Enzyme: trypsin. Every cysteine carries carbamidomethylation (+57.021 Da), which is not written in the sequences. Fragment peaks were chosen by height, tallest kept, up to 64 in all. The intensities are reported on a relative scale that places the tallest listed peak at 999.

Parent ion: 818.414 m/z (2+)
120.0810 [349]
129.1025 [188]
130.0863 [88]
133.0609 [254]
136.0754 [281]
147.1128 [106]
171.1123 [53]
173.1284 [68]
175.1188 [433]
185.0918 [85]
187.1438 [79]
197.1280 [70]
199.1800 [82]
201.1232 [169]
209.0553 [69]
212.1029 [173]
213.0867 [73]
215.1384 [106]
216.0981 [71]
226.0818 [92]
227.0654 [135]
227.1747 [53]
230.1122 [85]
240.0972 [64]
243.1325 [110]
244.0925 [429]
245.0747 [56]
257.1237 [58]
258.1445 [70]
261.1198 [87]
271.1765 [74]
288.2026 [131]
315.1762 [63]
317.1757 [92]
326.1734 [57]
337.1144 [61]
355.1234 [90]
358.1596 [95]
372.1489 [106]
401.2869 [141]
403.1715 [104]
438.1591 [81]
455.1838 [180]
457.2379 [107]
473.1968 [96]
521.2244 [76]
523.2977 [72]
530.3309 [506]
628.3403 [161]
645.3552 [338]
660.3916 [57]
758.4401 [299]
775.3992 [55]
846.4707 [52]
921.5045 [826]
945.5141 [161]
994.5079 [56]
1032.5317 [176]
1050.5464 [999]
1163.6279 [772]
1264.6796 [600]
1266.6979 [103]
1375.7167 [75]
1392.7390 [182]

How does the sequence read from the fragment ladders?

The precursor m/z of 818.414 at charge 2+ translates to a neutral mass of 1634.813 Da.

y ladder (C-terminus first), start = water + proton (19.018):
y1 175.1188: +156.1010 = R
y2 288.2026: +113.0838 = L/I
y3 401.2869: +113.0843 = L/I
y4 530.3309: +129.0440 = E
y5 645.3552: +115.0243 = D
y6 758.4401: +113.0849 = L/I
y7 921.5045: +163.0644 = Y
y8 1050.5464: +129.0419 = E
y9 1163.6279: +113.0815 = L/I
y10 1264.6796: +101.0517 = T
y11 1392.7390: +128.0594 = Q
End of the y ladder to MH+: 243.08 = a gap that may be D + Q, or E + N, or G + W (this step gives no order)

b ladder, starting at 1.007 for a proton, read from the N-terminus:
b2 244.0925: +243.0852 = a gap that may be D + Q, or E + N, or G + W (this step gives no order)
b3 372.1489: +128.0564 = Q
b4 473.1968: +101.0479 = T

Result: [243.0852 Da]QTLEYLDELLR, incomplete where a mass is shown. Leu and Ile weigh the same, so both are written L.

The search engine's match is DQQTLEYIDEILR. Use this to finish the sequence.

DQ accounts for the 243.0852 gap (calc. 243.086).
Its calculated mass is 1634.815 Da, and the precursor gives 1634.813.

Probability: 99%
Peak labels:
1050.5464  y8
921.5045  y7
1163.6279  y9
1264.6796  y10
530.3309  y4
175.1188  y1
244.0925  b2
645.3552  y5
758.4401  y6
136.0754  imm Y
1392.7390  y11
455.1838  b4-H2O
1032.5317  y8-H2O
212.1029  internal-QT-H2O
401.2869  y3
227.0654  b2-NH3
288.2026  y2
243.1325  internal-LE
215.1384  internal-TL
372.1489  b3
473.1968  b4
358.1596  internal-IDE
226.0818  b2-H2O
355.1234  b3-NH3
230.1122  internal-QT
199.1800  internal-IL-CO
187.1438  internal-TL-CO
521.2244  internal-EYID
1375.7167  y11-NH3
271.1765  y2-NH3
216.0981  a2
197.1280  internal-TL-H2O
257.1237  internal-QQ
245.0747  internal-DE
227.1747  internal-IL